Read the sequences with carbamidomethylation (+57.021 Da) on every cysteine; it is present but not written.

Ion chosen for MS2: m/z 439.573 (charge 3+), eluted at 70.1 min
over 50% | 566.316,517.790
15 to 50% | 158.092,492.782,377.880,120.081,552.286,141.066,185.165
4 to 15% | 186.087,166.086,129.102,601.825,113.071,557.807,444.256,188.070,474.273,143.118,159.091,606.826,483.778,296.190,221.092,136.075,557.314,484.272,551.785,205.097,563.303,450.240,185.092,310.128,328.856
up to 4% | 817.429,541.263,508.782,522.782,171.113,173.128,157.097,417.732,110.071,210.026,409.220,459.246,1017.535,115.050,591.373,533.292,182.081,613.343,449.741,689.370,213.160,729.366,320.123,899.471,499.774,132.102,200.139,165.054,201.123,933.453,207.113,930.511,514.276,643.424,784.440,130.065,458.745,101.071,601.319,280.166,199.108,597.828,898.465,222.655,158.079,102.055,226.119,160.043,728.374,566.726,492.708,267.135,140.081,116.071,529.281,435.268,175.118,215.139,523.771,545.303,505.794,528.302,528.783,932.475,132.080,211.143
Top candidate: NAPSLQDRLRF
Confidence: very strong, 99%
Modifications: none
Molecular formula: C57H93N19O17
Monoisotopic mass: 1315.6997 Da
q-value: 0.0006
From protein: IQ motif and SEC7 domain-containing protein 2 (IQSEC2, Q5JU85)
Location: 1062-1072
Species: Homo sapiens
Observed mass: 1315.697 Da
Stretches of unproven order: N1-A2, Q6-D7, L9-R10
Peak identities: 166.086 -> y1; 435.268 -> y3; 591.373 -> y4; 296.190 -> y4^2; 417.732 -> y6^2; 474.273 -> y7^2; 517.790 -> y8^2; 566.316 -> y9^2; 377.880 -> y9^3; 186.087 -> b2; 689.370 -> y5-NH3; 817.429 -> y6-NH3; 409.220 -> y6-NH3^2; 930.511 -> y7-NH3; 508.782 -> y8-H2O^2; 557.314 -> y9-H2O^2; 557.807 -> y9-NH3^2; 158.092 -> a2; 157.097 -> int PS-CO; 173.128 -> int SL-CO; 185.092 -> int PS; 201.123 -> int SL; 541.263 -> int PSLQD; 101.071 -> immonium Q; 120.081 -> immonium F

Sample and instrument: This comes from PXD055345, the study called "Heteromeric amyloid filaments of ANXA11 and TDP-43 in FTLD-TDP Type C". Organism of origin: Homo sapiens. Experimental condition: material: prefrontal cortex, sarkosyl-insoluble filament extract; clinical group: FTLD-TDP type C; extract: sarkosyl-insoluble, chymotrypsin digest; fraction: 1. The protein sample was treated with chymotrypsin for digestion. MS/MS on Q Exactive Plus, fragmentation by HCD.